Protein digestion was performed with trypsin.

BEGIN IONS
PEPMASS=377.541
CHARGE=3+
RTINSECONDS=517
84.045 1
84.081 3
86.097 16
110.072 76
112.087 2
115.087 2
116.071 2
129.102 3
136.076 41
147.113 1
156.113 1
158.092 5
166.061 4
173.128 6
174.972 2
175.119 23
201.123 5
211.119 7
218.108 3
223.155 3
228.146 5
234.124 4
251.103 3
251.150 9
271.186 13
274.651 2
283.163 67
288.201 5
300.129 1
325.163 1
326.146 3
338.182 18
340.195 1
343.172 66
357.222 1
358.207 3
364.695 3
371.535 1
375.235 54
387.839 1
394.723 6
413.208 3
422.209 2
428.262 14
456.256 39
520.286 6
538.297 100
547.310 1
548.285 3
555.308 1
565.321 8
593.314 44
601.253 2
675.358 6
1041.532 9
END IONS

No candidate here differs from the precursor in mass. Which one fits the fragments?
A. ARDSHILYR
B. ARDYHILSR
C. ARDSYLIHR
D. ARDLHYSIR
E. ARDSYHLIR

Answer: D

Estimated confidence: confident, 99%
What each peak is:
| m/z | ion |
|---|---|
| 175.119 | y1 |
| 288.201 | y2 |
| 375.235 | y3 |
| 538.297 | y4 |
| 675.358 | y5 |
| 338.182 | y5^2+ |
| 394.723 | y6^2+ |
| 228.146 | b2 |
| 343.172 | b3 |
| 456.256 | b4 |
| 593.314 | b5 |
| 422.209 | b7^2+ |
| 158.092 | y1-NH3 |
| 357.222 | y3-H2O |
| 358.207 | y3-NH3 |
| 520.286 | y4-H2O |
| 211.119 | b2-NH3 |
| 325.163 | b3-H2O |
| 326.146 | b3-NH3 |
| 428.262 | a4 |
| 565.321 | a5 |
| 371.535 | prec-H2O^3+ |
| 173.128 | internal SI-CO |
| 201.123 | internal SI |
| 223.155 | internal LH-CO |
| 251.103 | internal YS |
| 251.150 | internal LH |
| 86.097 | immonium L/I |
| 110.072 | immonium H |
| 112.087 | immonium R-NH3 |
| 136.076 | immonium Y |